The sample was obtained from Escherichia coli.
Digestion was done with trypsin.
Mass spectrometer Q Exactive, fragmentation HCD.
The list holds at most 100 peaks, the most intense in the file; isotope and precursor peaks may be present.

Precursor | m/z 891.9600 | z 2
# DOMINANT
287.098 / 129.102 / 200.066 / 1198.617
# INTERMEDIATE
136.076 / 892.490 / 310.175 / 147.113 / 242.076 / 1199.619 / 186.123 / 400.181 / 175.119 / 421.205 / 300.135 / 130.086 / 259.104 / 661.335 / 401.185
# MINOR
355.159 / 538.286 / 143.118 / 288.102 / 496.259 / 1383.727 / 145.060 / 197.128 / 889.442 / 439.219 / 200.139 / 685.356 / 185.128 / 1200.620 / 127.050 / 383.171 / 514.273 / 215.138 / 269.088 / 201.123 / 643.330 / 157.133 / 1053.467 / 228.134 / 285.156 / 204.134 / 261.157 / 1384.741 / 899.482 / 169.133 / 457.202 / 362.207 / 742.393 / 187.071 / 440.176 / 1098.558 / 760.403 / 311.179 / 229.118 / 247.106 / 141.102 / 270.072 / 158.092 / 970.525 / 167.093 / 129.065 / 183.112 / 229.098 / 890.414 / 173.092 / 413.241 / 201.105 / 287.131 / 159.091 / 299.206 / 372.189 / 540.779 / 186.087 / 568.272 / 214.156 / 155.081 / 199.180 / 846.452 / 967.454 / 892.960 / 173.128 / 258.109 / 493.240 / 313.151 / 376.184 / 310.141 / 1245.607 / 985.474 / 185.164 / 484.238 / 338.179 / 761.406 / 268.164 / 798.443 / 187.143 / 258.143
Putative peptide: [Carbamidomethyl]-DNIGKPMATLFVEYK, probability 0.60; or D[Carbamidomethyl]NIGKPMATLFVEYK, probability 0.10
Too few site-determining ions to place the modification firmly.
Neutral mass: 1781.905 Da
Assigned peaks for the first candidate: 147.11 -> y1, 310.18 -> y2, 439.22 -> y3, 538.29 -> y4, 685.36 -> y5, 798.44 -> y6, 899.48 -> y7, 970.53 -> y8, 1198.62 -> y10, 1383.73 -> y12, 287.10 -> b2, 400.18 -> b3, 457.20 -> b4, 985.47 -> b9, 493.24 -> b9^2, 1098.56 -> b10, 1245.61 -> b11, 129.10 -> y1-H2O, 130.09 -> y1-NH3, 421.21 -> y3-H2O, 269.09 -> b2-H2O, 270.07 -> b2-NH3, 440.18 -> b4-NH3, 568.27 -> b5-NH3, 967.45 -> b9-H2O, 484.24 -> b9-H2O^2, 540.78 -> b10-H2O^2, 145.06 -> a1, 259.10 -> a2, 372.19 -> a3, 155.08 -> internal-AT-H2O, 173.09 -> internal-AT, 186.12 -> internal-GK, 187.14 -> internal-TL-CO, 197.13 -> internal-TL-H2O, 200.14 -> internal-NI-CO, 201.11 -> internal-PM-CO, 201.12 -> internal-VE-CO, 215.14 -> internal-TL, 228.13 -> internal-NI, 229.10 -> internal-PM, 229.12 -> internal-VE, 261.16 -> internal-LF, 285.16 -> internal-NIG, 299.21 -> internal-IGK, 300.14 -> internal-PMA, 362.21 -> internal-TLF, 376.18 -> internal-FVE, 401.19 -> internal-PMAT, 661.34 -> internal-PMATLF, 136.08 -> imm Y, 288.10 -> b2 isotope, 311.18 -> y2 isotope, 1199.62 -> y10 isotope, 1200.62 -> y10 2nd isotope, 1384.74 -> y12 isotope